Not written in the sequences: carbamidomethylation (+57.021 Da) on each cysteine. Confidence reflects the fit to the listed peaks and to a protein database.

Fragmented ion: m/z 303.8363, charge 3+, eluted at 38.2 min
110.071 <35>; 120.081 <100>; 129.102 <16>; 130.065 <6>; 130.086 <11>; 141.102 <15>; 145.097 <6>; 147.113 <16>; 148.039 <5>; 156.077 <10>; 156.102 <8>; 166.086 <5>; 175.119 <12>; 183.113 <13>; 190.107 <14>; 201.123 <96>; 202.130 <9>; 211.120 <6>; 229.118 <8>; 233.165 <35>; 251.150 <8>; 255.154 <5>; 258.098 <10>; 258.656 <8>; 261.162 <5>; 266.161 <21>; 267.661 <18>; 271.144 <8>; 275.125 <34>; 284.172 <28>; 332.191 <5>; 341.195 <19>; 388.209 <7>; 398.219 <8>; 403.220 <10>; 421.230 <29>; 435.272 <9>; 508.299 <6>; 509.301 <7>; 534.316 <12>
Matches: {"DLFLHHK": "very strong, 99%"}
Modified residues: none | Molecular formula: C43H64N12O10 | Calculated mass: 908.4868 Da | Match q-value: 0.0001 | Observed mass: 908.487 Da | Stretches of unproven order: D1-L2
Peak assignments: 147.113: y1, 284.172: y2, 421.230: y3, 211.120: y3(2+), 534.316: y4, 267.661: y4(2+), 341.195: y5(2+), 229.118: b2, 129.102: y1-H2O, 130.086: y1-NH3, 266.161: y2-H2O, 403.220: y3-H2O, 201.123: a2, 251.150: int(LH), 275.125: int(HH), 388.209: int(LHH), 398.219: int(FLH), 110.071: immonium H, 120.081: immonium F

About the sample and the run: Species in the dataset: Homo sapiens and Mus musculus. Sample conditions: material: pancreatic islets. The protein sample was treated with trypsin for digestion. Acquired on Q Exactive with HCD.